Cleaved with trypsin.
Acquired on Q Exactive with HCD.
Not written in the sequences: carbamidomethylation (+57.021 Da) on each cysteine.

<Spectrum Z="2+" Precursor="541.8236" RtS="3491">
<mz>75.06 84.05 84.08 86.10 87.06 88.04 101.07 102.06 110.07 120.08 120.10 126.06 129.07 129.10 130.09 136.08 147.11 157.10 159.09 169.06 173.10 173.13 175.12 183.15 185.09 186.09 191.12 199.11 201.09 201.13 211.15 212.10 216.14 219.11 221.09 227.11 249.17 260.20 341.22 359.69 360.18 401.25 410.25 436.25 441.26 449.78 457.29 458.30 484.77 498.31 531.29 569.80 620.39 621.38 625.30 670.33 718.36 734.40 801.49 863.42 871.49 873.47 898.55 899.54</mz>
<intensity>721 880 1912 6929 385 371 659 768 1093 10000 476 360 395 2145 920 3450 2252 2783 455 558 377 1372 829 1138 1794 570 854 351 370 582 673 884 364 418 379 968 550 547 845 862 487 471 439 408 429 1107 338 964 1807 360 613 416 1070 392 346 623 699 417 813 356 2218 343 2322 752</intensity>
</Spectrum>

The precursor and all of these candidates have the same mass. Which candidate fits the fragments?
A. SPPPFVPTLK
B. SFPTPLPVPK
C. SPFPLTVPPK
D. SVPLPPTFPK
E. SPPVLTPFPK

Answer: A
Totals of matched b and y ions: 9 for A, 2 for B, 6 for C, 2 for D and 7 for E.

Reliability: near certain, 99%
Ions assigned:
147.11  y_1
260.20  y_2
458.30  y_4
801.49  y_7
401.25  y_7^2+
898.55  y_8
449.78  y_8^2+
498.31  y_9^2+
185.09  b_2
129.10  y_1-H2O
130.09  y_1-NH3
157.10  a_2
199.11  PT internal
84.08  immonium K-NH3
86.10  immonium L/I
120.08  immonium F